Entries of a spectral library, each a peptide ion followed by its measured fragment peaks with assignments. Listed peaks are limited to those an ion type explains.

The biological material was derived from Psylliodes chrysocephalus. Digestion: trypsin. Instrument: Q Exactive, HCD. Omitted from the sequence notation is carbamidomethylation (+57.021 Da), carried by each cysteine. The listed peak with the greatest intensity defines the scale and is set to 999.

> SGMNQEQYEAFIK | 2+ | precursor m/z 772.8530
120.081   286 "immonium F"
129.102   540 "y1-H2O+"
130.087   483 "y1-NH3+"
136.076   211 "immonium Y"
147.113   988 "y1+"
243.108   324 "int NQ"
246.091   237 "int MN"
260.197   848 "y2+"
276.100   280 "b3+"
373.117   158 "b4-NH3+"
390.143   376 "b4+"
407.264   676 "y3+"
478.302   585 "y4+"
501.173   294 "b5-NH3+"
518.203   215 "b5+"
607.347   474 "y5+"
770.408   681 "y6+"
881.434   310 "y7-NH3+"
898.464   601 "y7+"
1009.488   167 "y8-H2O+"
1027.510   999 "y8+"
1138.537   292 "y9-NH3+"
1155.565   436 "y9+"
1252.569   134 "y10-NH3+"
1269.614   388 "y10+"
ID confidence: firm